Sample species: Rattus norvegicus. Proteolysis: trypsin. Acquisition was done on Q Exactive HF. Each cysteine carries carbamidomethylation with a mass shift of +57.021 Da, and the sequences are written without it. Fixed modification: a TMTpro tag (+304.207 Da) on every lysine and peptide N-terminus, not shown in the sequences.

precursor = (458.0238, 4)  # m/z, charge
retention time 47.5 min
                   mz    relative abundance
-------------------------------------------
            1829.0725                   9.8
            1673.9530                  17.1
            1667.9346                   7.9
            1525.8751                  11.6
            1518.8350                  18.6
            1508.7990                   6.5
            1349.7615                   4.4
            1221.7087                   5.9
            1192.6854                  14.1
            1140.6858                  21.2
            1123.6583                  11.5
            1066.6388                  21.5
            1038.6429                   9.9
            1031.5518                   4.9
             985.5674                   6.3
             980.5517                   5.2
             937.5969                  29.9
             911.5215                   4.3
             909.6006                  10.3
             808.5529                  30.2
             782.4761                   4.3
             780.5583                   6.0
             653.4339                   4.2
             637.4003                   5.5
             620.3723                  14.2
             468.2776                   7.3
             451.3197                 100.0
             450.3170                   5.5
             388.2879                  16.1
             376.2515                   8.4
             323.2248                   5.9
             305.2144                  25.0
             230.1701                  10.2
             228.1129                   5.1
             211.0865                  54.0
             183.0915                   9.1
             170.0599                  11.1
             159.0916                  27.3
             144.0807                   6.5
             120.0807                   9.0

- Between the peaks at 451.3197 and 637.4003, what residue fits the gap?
  A gap of 186.0806 fits tryptophan (W), residue mass 186.0793.

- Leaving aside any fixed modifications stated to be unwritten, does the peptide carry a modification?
  Yes, the peptide carries dehydration on S6.

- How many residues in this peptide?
  It contains 8 residues.

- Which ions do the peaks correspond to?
  m/z 451.3197: y1
m/z 637.4003: y2
m/z 376.2515: b1
m/z 808.5529: b2
m/z 937.5969: b3
m/z 1066.6388: b4
m/z 1123.6583: b5
m/z 1192.6854: b6
m/z 620.3723: y2-NH3
m/z 780.5583: a2
m/z 909.6006: a3
m/z 1038.6429: a4
m/z 1829.0725: prec
m/z 159.0916: Imm-W
m/z 305.2144: cleaved tag

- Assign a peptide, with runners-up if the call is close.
  AKEEGS(-18.01)WK, 0.85

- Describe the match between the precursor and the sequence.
  The calculated m/z comes out at 458.0239, for an error of -0.2 ppm.

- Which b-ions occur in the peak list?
  b1, b2, b3, b4, b5 and b6.

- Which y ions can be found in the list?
  y1 and y2.

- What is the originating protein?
  Sodium/potassium-transporting ATPase subunit beta-1 (Atp1b1, P07340), residues 6 to 13.